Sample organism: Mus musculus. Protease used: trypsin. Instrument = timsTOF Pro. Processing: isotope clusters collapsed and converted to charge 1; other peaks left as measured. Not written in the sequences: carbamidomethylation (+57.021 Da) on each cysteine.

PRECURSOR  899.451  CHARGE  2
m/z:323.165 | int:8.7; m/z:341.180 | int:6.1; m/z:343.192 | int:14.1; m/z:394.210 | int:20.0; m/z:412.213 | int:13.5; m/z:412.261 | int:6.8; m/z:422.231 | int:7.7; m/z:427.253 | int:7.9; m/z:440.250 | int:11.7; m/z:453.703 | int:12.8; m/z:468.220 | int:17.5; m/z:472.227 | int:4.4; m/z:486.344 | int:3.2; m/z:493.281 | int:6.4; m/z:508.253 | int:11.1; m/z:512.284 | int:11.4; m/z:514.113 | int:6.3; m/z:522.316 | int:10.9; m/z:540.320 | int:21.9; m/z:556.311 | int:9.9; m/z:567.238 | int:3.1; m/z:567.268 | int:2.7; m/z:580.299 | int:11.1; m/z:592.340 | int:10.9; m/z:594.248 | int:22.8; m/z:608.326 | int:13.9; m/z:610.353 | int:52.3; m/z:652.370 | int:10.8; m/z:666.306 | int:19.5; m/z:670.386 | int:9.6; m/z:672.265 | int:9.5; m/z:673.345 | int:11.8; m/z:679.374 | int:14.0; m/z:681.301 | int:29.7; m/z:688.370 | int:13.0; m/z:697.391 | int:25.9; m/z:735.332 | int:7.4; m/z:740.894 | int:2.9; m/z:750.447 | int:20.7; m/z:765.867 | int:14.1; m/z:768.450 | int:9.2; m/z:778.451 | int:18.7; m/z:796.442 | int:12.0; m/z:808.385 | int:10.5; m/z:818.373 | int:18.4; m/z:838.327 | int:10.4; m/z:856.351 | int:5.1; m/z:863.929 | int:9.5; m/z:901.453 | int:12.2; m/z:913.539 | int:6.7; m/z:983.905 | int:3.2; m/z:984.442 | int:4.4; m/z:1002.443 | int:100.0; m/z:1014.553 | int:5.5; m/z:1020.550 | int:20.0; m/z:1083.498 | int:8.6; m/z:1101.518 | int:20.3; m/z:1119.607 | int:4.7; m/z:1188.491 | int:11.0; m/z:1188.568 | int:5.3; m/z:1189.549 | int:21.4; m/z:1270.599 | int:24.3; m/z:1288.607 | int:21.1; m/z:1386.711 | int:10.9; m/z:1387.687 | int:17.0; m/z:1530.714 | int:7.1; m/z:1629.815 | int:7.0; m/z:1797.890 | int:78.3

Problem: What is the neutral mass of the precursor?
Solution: The m/z less the proton mass (1.00728), all multiplied by 2, is 1796.887 Da.

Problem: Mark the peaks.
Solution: 681.301 y7, 818.373 y8, 1002.443 y10, 1101.518 y11, 1188.568 y12, 1386.711 y14, 1530.714 y16, 765.867 y16++, 1629.815 y17, 863.929 y18++, 412.213 b5, 610.353 b7, 697.391 b8, 796.442 b9, 984.442 y10-H2O, 1083.498 y11-H2O, 1270.599 y13-NH3, 394.210 b5-H2O, 493.281 b6-H2O, 592.340 b7-H2O, 679.374 b8-H2O, 778.451 b9-H2O, 1797.890 precursor, 341.180 internal-PVGS, 440.250 internal-PVGSV

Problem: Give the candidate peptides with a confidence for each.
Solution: APVGSVVSVPSHSSASSDK
Probability: 0.99

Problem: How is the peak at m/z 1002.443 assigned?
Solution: The m/z 1002.443 peak is y10, meaning the last 10 residues (PSHSSASSDK), charge 1+.

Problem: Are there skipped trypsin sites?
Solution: None present.

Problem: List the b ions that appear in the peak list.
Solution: b5, b7, b8 and b9.

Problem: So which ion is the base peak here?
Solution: For m/z 1002.443, the assignment is y10: the last 10 residues (PSHSSASSDK), charge 1+.